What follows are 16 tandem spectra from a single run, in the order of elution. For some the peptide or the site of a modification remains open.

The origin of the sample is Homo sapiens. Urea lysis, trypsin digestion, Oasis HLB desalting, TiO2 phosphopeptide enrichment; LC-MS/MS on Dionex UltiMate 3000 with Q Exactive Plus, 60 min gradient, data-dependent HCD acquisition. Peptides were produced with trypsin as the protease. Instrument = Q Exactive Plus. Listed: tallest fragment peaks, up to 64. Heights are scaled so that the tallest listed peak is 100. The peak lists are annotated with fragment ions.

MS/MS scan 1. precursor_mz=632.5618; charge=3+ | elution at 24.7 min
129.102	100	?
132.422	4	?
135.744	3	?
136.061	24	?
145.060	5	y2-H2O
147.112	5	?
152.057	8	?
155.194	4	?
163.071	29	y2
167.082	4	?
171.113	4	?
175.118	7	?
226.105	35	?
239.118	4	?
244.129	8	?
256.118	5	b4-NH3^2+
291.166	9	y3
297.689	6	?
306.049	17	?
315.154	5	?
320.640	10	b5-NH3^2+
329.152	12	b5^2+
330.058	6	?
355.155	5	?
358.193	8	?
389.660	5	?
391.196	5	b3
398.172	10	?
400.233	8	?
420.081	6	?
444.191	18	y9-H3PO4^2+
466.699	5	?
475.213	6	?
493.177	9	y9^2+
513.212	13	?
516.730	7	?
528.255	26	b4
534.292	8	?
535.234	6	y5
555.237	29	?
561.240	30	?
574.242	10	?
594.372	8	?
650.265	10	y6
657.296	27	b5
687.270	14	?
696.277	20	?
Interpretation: KFDHESS[Phospho]PGT[Phospho]DEDKSG
Confidence: uncertain
Other candidates: KFDHES[Phospho]SPGT[Phospho]DEDKSG [outside chance]; KFDHES[Phospho]S[Phospho]PGTDEDKSG [outside chance]
Protein's organism: Homo sapiens

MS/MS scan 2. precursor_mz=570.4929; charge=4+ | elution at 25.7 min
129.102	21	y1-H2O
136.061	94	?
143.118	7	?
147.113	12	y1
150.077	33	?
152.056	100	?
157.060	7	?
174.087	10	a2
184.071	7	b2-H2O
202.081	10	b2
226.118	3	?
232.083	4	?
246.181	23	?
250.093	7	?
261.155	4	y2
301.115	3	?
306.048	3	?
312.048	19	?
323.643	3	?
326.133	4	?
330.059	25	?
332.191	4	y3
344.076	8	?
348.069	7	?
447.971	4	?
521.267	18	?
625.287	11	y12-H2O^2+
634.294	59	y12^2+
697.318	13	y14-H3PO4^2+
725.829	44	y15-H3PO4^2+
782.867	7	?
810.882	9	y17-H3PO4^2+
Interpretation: NSGSSQGLGGS[Phospho]PGSHSHTTMANK
Confidence: favoured

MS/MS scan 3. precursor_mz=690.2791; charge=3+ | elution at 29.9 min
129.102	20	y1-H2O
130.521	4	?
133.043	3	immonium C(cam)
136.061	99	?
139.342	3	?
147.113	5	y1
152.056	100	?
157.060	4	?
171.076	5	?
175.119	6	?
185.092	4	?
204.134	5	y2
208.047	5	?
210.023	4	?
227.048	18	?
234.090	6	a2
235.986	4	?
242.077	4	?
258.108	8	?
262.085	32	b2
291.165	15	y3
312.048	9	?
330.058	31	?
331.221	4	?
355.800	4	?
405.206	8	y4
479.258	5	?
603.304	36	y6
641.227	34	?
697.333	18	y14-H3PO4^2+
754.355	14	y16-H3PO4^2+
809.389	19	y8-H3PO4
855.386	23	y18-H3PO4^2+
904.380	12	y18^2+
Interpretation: TC[Carbamidomethyl]SDGGPSSELAHS[Phospho]PTNSGK
Confidence: probable
Explained intensity: 38%
Bonds covered: 6 of 19
Protein's organism: Homo sapiens

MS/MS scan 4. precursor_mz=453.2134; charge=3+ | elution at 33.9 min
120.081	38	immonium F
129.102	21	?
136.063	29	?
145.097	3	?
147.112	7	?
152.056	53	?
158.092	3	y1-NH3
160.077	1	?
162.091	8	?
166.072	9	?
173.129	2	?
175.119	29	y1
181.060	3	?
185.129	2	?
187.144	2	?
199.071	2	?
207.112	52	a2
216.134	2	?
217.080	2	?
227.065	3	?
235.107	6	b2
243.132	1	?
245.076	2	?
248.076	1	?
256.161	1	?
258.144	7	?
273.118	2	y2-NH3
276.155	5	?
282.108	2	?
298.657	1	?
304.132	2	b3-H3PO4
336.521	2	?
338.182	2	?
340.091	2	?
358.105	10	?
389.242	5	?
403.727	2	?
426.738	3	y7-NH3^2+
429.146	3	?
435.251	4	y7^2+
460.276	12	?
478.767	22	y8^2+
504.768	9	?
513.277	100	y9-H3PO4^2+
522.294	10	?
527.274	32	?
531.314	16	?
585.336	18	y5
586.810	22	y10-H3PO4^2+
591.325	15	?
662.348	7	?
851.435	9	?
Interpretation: SFS[Phospho]SQRPVVDR
Confidence: secure
Explained intensity: 49%
Bonds covered: 5 of 10
Protein's organism: Homo sapiens

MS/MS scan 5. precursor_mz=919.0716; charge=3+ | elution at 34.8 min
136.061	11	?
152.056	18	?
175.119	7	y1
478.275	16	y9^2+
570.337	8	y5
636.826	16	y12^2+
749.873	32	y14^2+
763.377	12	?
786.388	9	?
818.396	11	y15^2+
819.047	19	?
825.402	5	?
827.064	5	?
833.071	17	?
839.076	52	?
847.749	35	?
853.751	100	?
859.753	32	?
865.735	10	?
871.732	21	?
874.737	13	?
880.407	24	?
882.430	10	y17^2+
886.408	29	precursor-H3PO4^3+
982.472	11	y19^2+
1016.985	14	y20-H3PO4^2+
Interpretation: TTS[Phospho]VRS[Phospho]EAGAHPEGMEGATRPGLQR
Confidence: outside chance
Other candidates: T[Phospho]TSVRS[Phospho]EAGAHPEGMEGATRPGLQR [outside chance]; TT[Phospho]SVRS[Phospho]EAGAHPEGMEGATRPGLQR [outside chance]; T[Phospho]TS[Phospho]VRSEAGAHPEGMEGATRPGLQR [outside chance]

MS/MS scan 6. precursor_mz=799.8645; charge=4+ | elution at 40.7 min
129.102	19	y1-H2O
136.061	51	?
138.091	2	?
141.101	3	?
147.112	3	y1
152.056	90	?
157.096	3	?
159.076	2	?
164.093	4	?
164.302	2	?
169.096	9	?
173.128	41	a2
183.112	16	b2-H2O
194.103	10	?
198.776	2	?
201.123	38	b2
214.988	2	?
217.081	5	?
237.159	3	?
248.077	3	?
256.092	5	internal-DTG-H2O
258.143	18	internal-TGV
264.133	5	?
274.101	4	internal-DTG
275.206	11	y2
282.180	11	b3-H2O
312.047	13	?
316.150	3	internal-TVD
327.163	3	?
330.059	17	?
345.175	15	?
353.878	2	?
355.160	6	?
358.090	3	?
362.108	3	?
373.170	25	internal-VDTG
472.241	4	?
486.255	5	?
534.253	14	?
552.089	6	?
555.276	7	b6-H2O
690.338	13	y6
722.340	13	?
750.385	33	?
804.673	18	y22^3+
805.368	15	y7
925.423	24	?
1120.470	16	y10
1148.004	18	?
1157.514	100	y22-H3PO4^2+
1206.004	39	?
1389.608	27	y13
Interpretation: VTVDTGVIPASEEKAET[Phospho]PTAAEDDNEGDKK
Confidence: favoured
Other candidates: VTVDTGVIPAS[Phospho]EEKAETPTAAEDDNEGDKK [outside chance]
Protein's organism: Homo sapiens

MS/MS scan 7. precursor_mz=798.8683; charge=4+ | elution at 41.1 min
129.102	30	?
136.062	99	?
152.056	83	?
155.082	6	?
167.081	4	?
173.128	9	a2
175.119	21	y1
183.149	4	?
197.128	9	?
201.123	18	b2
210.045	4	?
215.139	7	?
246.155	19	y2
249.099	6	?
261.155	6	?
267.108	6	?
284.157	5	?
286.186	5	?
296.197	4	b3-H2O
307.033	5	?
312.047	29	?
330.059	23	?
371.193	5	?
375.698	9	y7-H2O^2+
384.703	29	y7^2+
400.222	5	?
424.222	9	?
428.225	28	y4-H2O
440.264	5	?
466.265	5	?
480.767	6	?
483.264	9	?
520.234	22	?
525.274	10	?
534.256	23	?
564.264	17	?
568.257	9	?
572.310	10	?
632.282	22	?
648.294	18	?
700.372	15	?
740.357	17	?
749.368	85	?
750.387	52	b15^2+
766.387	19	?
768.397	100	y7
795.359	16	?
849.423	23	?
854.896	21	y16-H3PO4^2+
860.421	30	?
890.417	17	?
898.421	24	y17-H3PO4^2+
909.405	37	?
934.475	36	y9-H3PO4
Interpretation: ISLTSLHSASSNTSLSGHRGS[Phospho]PS[Phospho]PPQAEAR
Confidence: uncertain
Other candidates: ISLTSLHSASSNTSLS[Phospho]GHRGSPS[Phospho]PPQAEAR [outside chance]
Protein's organism: Homo sapiens

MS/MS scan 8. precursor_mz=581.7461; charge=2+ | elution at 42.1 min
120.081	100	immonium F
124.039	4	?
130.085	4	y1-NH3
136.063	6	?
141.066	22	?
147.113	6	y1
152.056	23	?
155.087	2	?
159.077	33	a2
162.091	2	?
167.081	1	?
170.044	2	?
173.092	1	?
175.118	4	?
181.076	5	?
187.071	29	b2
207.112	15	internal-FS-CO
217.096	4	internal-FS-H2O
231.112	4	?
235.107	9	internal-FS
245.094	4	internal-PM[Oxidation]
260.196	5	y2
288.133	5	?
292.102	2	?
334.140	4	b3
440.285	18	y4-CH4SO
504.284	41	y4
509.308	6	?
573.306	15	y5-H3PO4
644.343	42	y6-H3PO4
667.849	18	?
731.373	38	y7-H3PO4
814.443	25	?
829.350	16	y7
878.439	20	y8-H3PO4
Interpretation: GEFSAS[Phospho]PM[Oxidation]LK
Confidence: secure
Explained intensity: 75%
Bonds covered: 5 of 9
Protein's organism: Homo sapiens

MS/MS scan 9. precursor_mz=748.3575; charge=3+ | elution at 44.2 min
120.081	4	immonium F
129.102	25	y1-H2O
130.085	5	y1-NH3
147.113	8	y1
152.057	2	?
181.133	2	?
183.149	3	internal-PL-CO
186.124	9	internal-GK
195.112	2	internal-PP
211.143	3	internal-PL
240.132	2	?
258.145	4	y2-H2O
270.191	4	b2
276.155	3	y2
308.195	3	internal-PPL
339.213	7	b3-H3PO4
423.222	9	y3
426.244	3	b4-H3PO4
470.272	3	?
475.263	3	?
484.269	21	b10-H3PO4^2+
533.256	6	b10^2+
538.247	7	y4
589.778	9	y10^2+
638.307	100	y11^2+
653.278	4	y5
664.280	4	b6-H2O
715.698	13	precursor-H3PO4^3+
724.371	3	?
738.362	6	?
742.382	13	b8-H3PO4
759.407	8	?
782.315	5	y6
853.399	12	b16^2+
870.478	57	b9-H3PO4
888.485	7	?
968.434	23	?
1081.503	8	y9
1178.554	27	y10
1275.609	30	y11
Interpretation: RLS[Phospho]SASTGKPPLSVEDDFEK
Confidence: favoured
Other candidates: RLSS[Phospho]ASTGKPPLSVEDDFEK [outside chance]

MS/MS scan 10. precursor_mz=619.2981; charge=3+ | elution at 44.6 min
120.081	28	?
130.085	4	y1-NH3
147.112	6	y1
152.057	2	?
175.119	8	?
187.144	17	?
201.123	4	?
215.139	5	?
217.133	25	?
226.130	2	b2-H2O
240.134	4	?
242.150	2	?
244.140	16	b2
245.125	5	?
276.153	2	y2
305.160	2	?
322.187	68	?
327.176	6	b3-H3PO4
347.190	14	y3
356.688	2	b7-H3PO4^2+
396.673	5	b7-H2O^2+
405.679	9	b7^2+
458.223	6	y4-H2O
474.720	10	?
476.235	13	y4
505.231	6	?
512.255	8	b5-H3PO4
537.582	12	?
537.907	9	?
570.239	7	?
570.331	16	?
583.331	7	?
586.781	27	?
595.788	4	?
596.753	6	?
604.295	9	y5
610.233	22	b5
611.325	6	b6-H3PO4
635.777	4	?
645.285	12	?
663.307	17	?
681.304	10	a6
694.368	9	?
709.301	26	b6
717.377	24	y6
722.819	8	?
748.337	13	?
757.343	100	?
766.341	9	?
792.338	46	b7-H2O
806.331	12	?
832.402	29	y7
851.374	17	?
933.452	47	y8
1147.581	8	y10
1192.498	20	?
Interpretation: RST[Phospho]QGVTLTDLQEAEK
Confidence: favoured
Other candidates: RS[Phospho]TQGVTLTDLQEAEK [outside chance]
Protein's organism: Homo sapiens

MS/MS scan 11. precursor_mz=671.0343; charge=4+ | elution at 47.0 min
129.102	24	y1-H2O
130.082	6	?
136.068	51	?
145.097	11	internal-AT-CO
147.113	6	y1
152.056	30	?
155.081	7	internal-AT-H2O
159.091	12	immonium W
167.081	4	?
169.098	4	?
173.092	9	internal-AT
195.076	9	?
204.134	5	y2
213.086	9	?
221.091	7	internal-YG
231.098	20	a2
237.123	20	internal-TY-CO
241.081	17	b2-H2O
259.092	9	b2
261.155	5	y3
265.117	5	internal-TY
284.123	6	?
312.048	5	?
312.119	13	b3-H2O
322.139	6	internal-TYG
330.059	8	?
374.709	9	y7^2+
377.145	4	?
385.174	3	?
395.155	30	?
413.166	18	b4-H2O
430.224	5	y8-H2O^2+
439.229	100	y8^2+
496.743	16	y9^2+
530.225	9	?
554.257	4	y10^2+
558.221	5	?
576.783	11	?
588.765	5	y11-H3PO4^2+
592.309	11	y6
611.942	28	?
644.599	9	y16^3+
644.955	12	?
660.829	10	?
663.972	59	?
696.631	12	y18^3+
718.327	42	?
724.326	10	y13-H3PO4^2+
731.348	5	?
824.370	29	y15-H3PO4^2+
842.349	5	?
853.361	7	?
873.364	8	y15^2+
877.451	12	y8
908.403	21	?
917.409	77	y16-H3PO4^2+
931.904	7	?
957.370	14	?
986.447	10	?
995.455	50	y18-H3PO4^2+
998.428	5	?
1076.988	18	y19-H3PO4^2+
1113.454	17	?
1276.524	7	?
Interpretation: EEATYGVWAERDS[Phospho]DDERPSFGGK
Confidence: secure
Explained intensity: 56%
Bonds covered: 12 of 22
Protein's organism: Homo sapiens

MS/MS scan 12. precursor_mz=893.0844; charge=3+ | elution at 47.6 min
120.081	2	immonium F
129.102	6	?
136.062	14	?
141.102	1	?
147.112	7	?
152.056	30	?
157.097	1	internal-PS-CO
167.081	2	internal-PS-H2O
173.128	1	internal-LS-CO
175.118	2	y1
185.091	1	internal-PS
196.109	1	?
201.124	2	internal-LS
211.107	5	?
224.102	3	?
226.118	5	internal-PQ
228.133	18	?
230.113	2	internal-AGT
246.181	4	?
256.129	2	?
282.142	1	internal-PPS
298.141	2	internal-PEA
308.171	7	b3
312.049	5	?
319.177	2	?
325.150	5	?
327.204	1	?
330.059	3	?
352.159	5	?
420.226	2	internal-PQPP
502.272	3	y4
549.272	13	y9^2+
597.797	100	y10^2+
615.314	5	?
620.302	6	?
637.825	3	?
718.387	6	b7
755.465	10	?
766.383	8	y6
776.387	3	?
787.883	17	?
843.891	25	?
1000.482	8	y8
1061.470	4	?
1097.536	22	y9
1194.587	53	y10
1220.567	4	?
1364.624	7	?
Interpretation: LGHPEALSAGTGS[Phospho]PQPPSFTYAQQR
Confidence: favoured
Other candidates: LGHPEALS[Phospho]AGTGSPQPPSFTYAQQR [outside chance]; LGHPEALSAGT[Phospho]GSPQPPSFTYAQQR [outside chance]
Protein's organism: Homo sapiens

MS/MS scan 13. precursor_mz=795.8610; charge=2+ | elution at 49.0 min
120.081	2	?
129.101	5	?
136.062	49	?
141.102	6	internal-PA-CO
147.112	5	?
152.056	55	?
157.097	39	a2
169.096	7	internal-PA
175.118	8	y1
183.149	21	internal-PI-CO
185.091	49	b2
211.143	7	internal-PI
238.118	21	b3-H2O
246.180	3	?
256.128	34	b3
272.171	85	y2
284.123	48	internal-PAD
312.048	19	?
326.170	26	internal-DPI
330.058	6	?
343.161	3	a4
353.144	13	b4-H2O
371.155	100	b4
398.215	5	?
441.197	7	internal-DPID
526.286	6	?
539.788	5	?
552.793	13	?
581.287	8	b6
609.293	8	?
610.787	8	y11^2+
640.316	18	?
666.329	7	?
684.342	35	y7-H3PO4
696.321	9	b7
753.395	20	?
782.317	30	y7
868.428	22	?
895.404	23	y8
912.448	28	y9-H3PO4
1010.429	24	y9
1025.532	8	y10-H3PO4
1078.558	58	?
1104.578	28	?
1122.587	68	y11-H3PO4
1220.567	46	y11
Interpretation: SPADPIDLGGQTS[Phospho]PR
Confidence: probable
Explained intensity: 70%
Bonds covered: 8 of 14
Protein's organism: Homo sapiens

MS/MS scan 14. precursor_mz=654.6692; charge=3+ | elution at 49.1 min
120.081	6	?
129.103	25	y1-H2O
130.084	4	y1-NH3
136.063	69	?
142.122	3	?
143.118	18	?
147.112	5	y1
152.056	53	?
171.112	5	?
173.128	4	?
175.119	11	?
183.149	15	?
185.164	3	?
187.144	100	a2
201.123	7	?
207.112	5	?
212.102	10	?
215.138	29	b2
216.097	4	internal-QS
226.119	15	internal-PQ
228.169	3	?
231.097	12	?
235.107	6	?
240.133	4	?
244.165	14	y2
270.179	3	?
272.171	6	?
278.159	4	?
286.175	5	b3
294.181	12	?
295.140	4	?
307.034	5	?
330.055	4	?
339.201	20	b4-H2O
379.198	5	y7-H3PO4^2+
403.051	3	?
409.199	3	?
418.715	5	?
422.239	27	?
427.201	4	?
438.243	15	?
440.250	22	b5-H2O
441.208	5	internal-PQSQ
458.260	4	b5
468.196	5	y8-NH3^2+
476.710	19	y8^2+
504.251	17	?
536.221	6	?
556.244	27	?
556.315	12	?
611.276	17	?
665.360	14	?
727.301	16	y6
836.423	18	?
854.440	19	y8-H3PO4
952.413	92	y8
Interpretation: TIAATPIQTLPQSQST[Phospho]PK
Confidence: uncertain
Other candidates: TIAATPIQTLPQSQS[Phospho]TPK [outside chance]; TIAATPIQTLPQS[Phospho]QSTPK [outside chance]
Protein's organism: Homo sapiens

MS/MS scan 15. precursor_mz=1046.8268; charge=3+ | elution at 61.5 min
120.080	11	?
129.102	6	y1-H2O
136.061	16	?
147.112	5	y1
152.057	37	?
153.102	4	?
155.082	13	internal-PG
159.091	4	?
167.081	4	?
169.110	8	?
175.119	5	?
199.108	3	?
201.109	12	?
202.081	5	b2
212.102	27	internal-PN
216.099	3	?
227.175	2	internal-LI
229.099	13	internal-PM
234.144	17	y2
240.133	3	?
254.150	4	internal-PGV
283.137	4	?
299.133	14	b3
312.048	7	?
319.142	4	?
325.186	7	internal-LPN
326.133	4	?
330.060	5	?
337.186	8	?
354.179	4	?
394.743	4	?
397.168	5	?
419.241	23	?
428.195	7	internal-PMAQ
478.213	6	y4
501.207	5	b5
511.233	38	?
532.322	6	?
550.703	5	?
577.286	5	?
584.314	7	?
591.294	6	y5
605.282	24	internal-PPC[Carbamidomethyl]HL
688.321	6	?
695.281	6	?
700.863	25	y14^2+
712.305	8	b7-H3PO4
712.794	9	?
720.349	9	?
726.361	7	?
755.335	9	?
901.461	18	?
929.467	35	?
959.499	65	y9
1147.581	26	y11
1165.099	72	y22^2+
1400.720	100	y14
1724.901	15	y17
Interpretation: NSPMAQT[Phospho]PPC[Carbamidomethyl]HLPNIPGVTSPGTLIEDSK
Confidence: probable
Explained intensity: 58%
Bonds covered: 12 of 28
Protein's organism: Homo sapiens

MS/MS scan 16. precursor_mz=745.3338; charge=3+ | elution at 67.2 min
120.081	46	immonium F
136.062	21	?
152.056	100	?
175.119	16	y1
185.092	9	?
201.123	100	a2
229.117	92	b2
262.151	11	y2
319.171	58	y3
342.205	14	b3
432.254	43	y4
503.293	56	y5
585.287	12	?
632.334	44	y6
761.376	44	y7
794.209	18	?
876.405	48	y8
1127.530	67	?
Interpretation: DLLTEGQSFS[Phospho]SLDEEALGSR
Confidence: outside chance
Other candidates: DLLTEGQS[Phospho]FSSLDEEALGSR [outside chance]; DLLTEGQSFSS[Phospho]LDEEALGSR [outside chance]; DLLT[Phospho]EGQSFSSLDEEALGSR [outside chance]
Protein's organism: Homo sapiens